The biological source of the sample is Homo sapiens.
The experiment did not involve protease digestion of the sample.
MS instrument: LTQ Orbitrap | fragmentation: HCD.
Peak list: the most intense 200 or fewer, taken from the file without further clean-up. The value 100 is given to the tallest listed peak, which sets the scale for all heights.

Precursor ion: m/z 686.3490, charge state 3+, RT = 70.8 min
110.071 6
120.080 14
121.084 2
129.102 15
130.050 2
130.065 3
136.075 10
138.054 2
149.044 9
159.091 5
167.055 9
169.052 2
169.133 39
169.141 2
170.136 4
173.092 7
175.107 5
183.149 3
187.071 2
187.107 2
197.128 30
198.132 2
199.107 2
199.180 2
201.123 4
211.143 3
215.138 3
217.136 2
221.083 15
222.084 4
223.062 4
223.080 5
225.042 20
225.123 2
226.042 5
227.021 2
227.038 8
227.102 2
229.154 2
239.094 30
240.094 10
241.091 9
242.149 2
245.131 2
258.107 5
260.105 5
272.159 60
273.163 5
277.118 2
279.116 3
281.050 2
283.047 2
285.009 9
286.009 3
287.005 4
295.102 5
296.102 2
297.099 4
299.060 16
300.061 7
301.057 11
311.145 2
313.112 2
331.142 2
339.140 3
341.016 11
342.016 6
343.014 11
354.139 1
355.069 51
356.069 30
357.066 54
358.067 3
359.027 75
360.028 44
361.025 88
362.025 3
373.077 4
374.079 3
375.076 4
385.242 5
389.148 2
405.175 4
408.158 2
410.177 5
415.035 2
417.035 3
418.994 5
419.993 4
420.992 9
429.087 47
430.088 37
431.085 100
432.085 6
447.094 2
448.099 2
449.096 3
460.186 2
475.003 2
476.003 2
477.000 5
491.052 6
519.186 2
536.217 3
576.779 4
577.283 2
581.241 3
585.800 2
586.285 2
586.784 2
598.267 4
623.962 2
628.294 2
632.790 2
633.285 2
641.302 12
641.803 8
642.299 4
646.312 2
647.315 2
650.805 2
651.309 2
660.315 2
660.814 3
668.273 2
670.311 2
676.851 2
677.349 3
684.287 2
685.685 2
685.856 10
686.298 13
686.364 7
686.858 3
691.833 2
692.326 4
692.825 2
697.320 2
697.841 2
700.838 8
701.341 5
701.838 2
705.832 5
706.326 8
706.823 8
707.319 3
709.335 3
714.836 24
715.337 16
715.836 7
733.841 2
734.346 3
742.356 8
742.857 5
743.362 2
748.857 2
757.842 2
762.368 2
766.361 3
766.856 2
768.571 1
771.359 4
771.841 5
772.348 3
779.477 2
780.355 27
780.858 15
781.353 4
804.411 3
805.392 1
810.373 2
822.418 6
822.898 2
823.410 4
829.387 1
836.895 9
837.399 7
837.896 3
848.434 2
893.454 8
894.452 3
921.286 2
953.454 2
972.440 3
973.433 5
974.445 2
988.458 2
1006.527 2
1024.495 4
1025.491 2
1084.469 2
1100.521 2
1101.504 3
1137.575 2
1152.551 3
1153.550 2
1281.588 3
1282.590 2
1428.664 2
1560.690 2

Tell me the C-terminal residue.
Glycine, symbol G.

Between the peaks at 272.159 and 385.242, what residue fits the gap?
Subtraction gives 113.083, which matches the residue mass of leucine or isoleucine (L/I) (113.084).

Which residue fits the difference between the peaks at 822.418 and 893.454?
That is a gap of 71.036, so it matches alanine (A) (residue mass 71.037).

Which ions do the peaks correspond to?
  175.11 y2 +VG
  272.16 y3 +P
  385.24 y4 +L
  339.14 b4
  410.18 b5 +A
  581.24 b7 +GN
  709.34 b8 +K
  822.42 b9 +L
  893.45 b10 +A
  1024.50 b11 +M
  1152.55 b12 +Q
  576.78 b12++
  1281.59 b13 +E
  641.30 b13++
  1428.66 b14 +F
  714.84 b14++
  780.36 b15++ +M
  836.90 b16++ +I
  804.41 b9-H2O
  805.39 b9-NH3
  632.79 b13-NH3++
  705.83 b14-H2O++
  706.33 b14-NH3++
  771.84 b15-NH3++
  311.15 a4
  331.14 internal-AMQ
  389.15 internal-MQE
  405.18 internal-QEF
  408.16 internal-EFM
  460.19 internal-AMQE
  536.22 internal-MQEF
  110.07 imm H
  120.08 imm F
  121.08 imm F iso1
  273.16 y3 iso1
  577.28 b12++ iso1
  641.80 b13++ iso1
  642.30 b13++ iso2
  706.82 b14-NH3++ iso1
  707.32 b14-NH3++ iso2
  715.34 b14++ iso1
  715.84 b14++ iso2
  772.35 b15-NH3++ iso1
  780.86 b15++ iso1
  781.35 b15++ iso2
  837.40 b16++ iso1
  837.90 b16++ iso2
  894.45 b10 iso1
  1025.49 b11 iso1
  1153.55 b12 iso1
  1282.59 b13 iso1

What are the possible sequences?
- GGSHAGNKLAMQEFMILPVG: 0.99

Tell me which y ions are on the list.
y2, y3 and y4.

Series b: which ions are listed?
b4, b5, b7, b8, b9, b10, b11, b12, b13, b14, b15 and b16.